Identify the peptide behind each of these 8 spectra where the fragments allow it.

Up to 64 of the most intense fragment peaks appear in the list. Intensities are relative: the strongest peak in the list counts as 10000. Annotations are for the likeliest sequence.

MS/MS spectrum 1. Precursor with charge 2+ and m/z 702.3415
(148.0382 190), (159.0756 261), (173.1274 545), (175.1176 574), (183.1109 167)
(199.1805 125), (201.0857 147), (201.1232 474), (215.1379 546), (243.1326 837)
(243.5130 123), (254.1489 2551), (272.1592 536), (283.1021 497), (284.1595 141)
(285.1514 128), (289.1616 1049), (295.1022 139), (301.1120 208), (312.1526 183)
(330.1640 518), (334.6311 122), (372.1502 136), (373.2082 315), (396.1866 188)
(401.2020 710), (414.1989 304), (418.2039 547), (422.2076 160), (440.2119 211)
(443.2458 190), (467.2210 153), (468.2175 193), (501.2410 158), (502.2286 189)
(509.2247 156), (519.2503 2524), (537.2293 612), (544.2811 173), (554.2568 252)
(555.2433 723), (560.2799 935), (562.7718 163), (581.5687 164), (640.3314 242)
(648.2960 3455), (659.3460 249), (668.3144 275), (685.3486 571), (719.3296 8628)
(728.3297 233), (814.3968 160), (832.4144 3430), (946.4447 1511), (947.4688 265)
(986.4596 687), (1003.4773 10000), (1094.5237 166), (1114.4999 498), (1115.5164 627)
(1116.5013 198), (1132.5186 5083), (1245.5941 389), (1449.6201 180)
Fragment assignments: 175.12 is y1 +R, 289.16 is y2 +N, 418.20 is y3 +E, 519.25 is y4 +T, 648.30 is y5 +E, 719.33 is y6 +A, 832.41 is y7 +L, 1003.48 is y9 +GN, 1132.52 is y10 +E, 1245.59 is y11 +L, 159.08 is b2 +AS, 272.16 is b3 +L, 401.20 is b4 +E, 685.35 is b7 +GNL, 1115.52 is b11, 501.24 is y4-H2O, 502.23 is y4-NH3, 814.40 is y7-H2O, 1114.50 is y10-H2O, 254.15 is b3-H2O, 440.21 is b5-H2O, 554.26 is b6-H2O, 555.24 is b6-NH3, 373.21 is a4, 173.13 is internal SL-CO, 183.11 is internal SL-H2O, 201.09 is internal AE, 201.12 is internal SL, 215.14 is internal LE-CO, 243.13 is internal LE, 283.10 is internal EGN-H2O, 301.11 is internal EGN, 312.15 is internal SLE-H2O, 330.16 is internal SLE, 414.20 is internal LEGN
Suggested sequence: ASLEGNLAETENR (99%)
PTMs: none
Theoretical neutral mass: 1402.6688 Da
Precursor error: -0.3 ppm
Explained intensity: 85%
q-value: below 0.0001
From protein: Keratin, type I cytoskeletal 17 (KRT17, Q04695)

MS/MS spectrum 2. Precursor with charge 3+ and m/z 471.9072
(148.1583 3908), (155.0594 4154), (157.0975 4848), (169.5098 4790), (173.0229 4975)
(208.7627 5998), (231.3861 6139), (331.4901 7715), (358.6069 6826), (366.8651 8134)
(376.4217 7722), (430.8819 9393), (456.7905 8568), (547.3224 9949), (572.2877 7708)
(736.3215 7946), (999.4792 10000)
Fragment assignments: 547.32 is y5, 572.29 is y11^2, 157.10 is b2 +VG
Suggested sequence: VGNHTAEGTGTNKK (60%)

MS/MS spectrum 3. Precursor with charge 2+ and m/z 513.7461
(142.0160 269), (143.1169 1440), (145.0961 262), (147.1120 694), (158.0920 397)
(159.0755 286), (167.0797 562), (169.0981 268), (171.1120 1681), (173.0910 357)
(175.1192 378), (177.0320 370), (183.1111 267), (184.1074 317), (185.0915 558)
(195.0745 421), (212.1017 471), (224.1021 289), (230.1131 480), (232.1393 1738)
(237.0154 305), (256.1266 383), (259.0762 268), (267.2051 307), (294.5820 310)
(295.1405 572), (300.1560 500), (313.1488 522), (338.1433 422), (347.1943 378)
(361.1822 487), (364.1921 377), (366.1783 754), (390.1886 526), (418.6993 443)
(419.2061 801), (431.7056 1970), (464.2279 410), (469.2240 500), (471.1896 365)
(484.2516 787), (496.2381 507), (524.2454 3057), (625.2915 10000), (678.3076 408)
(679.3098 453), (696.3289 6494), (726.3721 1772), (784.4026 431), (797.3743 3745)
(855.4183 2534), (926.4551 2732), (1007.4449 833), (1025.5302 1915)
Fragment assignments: 175.12 is y1 +R, 232.14 is y2 +G, 361.18 is y3 +E, 524.25 is y4 +Y, 625.29 is y5 +T, 313.15 is y5^2, 696.33 is y6 +A, 797.37 is y7 +T, 230.11 is b3 +AGT, 158.09 is y1-NH3, 390.19 is y7-H2O^2, 469.22 is y9-H2O^2, 212.10 is b3-H2O, 145.10 is internal TA-CO, 159.08 is internal GT, 173.09 is internal TA
Suggested sequence: AGTTATYEGR (99%)
PTMs: none
Theoretical neutral mass: 1025.4778 Da
Precursor error: -0.1 ppm
Explained intensity: 51%
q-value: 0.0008
From protein: Plakophilin-2 (PKP2, Q99959)

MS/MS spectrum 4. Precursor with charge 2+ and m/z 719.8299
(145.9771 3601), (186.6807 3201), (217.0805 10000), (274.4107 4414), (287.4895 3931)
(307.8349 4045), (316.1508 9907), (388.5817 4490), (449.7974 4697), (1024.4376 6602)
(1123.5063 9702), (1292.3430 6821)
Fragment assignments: 1024.44 is y9, 1123.51 is y10 +V, 217.08 is b2 +SE, 316.15 is b3 +V
Suggested sequence: SEVVESTTESQDK (90%)
PTMs: none
Theoretical neutral mass: 1437.6471 Da
Precursor error: -1.3 ppm
Explained intensity: 51%
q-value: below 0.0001
From protein: Telomere-associated protein RIF1 (RIF1, Q5UIP0)

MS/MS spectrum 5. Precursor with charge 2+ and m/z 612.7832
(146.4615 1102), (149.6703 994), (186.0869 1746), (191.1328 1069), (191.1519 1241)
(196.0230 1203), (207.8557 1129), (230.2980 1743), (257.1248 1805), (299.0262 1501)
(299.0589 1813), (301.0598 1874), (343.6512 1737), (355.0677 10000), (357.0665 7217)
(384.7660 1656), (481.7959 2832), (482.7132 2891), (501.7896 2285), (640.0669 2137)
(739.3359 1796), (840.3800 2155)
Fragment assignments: 739.34 is y7, 840.38 is y8 +T, 186.09 is b2 +GQ, 257.12 is b3 +A
Suggested sequence: GQAQTPDGHADK (90%)
PTMs: none
Theoretical neutral mass: 1223.5531 Da
Precursor error: -1.0 ppm
Explained intensity: 14%
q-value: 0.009
From protein: Nuclear prelamin A recognition factor (NARF, Q9UHQ1)

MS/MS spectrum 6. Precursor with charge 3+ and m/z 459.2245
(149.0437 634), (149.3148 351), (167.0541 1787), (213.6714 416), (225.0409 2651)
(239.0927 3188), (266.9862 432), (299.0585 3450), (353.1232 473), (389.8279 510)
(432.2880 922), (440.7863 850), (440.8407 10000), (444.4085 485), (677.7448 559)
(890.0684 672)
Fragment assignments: no assignments
Suggested sequence: IVSAQSLAEDDVE (60%)

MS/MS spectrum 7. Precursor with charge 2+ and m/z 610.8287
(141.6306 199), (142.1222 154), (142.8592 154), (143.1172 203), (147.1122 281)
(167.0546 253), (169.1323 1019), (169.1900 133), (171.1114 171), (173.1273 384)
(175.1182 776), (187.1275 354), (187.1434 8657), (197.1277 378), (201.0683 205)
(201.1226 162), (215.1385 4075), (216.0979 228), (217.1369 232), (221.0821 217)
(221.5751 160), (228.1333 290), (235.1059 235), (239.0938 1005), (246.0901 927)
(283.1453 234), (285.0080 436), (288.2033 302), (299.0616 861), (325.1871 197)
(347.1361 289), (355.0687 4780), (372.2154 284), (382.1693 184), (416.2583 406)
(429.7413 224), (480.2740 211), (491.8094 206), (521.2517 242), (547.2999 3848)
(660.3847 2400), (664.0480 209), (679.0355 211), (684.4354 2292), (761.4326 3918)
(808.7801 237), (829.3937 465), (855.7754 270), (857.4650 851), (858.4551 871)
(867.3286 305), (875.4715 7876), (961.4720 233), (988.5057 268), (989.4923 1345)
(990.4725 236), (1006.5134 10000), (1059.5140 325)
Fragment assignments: 175.12 is y1 +R, 288.20 is y2 +L, 416.26 is y3 +Q, 547.30 is y4 +M, 660.38 is y5 +I, 761.43 is y6 +T, 875.47 is y7 +N, 1006.51 is y8 +M, 215.14 is b2 +TL, 372.22 is y6-H2O^2, 857.47 is y7-H2O, 858.46 is y7-NH3, 988.51 is y8-H2O, 989.49 is y8-NH3, 197.13 is b2-H2O, 187.14 is a2, 216.10 is internal NT, 246.09 is internal MN, 347.14 is internal MNT
Suggested sequence: TLMNTIMQLR (99%)
PTMs: none
Theoretical neutral mass: 1219.6417 Da
Precursor error: +0.9 ppm
Explained intensity: 72%
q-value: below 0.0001

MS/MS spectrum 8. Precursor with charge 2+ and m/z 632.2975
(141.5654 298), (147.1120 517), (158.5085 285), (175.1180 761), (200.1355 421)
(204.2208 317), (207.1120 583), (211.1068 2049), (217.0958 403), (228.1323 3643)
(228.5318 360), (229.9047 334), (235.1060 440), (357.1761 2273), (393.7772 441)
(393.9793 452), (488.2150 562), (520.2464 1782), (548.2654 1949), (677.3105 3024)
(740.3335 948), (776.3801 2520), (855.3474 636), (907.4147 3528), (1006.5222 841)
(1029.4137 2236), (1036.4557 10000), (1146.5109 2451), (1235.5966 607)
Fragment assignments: 147.11 is y1 +K, 548.27 is y5, 677.31 is y6 +E, 776.38 is y7 +V, 907.41 is y8 +M, 1036.46 is y9 +E, 228.13 is b2 +VQ, 357.18 is b3 +E, 488.22 is b4 +M, 1146.51 is y10-H2O, 211.11 is b2-NH3, 1029.41 is b9-NH3, 200.14 is a2
Suggested sequence: VQEMVESNEAK (99%)
PTMs: none
Theoretical neutral mass: 1262.5813 Da
Precursor error: -0.6 ppm
Explained intensity: 79%
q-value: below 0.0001
From protein: GTPase-activating protein and VPS9 domain-containing protein 1 (GAPVD1, Q14C86)

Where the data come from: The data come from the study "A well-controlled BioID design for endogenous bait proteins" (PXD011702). Species sampled: Homo sapiens. Proteins were subjected to digestion with trypsin. Data were collected on Q Exactive. Where isotope peaks gave a fragment's charge, it was converted to its singly charged m/z.